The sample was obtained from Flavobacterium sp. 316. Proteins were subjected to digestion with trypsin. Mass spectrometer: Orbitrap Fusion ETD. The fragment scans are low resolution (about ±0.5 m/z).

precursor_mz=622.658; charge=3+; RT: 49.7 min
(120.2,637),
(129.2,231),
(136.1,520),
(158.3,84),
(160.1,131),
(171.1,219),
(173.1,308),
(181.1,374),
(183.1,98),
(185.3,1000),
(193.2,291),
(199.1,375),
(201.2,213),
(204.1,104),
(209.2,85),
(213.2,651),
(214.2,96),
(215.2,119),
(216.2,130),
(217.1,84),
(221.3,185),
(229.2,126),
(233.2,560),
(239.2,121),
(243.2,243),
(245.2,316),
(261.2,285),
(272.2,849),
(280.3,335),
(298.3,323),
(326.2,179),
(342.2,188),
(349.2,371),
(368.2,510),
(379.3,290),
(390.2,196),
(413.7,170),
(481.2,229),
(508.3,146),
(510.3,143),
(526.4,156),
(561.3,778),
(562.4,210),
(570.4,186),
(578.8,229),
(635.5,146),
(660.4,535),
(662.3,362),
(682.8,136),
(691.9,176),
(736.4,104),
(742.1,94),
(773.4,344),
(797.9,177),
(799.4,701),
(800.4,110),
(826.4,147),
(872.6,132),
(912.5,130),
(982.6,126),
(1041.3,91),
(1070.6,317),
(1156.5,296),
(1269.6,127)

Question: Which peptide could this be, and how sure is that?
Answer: DGVIVLIDEIHTPDSSR
Assignment confidence: 0.99

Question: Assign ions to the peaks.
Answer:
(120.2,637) ?,
(129.2,231) ?,
(136.1,520) ?,
(158.3,84) ?,
(160.1,131) ?,
(171.1,219) ?,
(173.1,308) b(2),
(181.1,374) ?,
(183.1,98) ?,
(185.3,1000) ?,
(193.2,291) ?,
(199.1,375) ?,
(201.2,213) ?,
(204.1,104) ?,
(209.2,85) ?,
(213.2,651) ?,
(214.2,96) ?,
(215.2,119) ?,
(216.2,130) ?,
(217.1,84) ?,
(221.3,185) ?,
(229.2,126) ?,
(233.2,560) ?,
(239.2,121) ?,
(243.2,243) ?,
(245.2,316) y(2)-NH3,
(261.2,285) ?,
(272.2,849) b(3),
(280.3,335) ?,
(298.3,323) ?,
(326.2,179) ?,
(342.2,188) ?,
(349.2,371) y(3),
(368.2,510) ?,
(379.3,290) ?,
(390.2,196) ?,
(413.7,170) ?,
(481.2,229) ?,
(508.3,146) ?,
(510.3,143) ?,
(526.4,156) ?,
(561.3,778) y(5),
(562.4,210) y(5) isotope,
(570.4,186) ?,
(578.8,229) y(10)++,
(635.5,146) y(11)++,
(660.4,535) ?,
(662.3,362) y(6),
(682.8,136) y(12)-H2O++,
(691.9,176) y(12)++,
(736.4,104) ?,
(742.1,94) ?,
(773.4,344) ?,
(797.9,177) y(14)++,
(799.4,701) y(7),
(800.4,110) y(7) isotope,
(826.4,147) ?,
(872.6,132) ?,
(912.5,130) y(8),
(982.6,126) ?,
(1041.3,91) ?,
(1070.6,317) ?,
(1156.5,296) y(10),
(1269.6,127) y(11)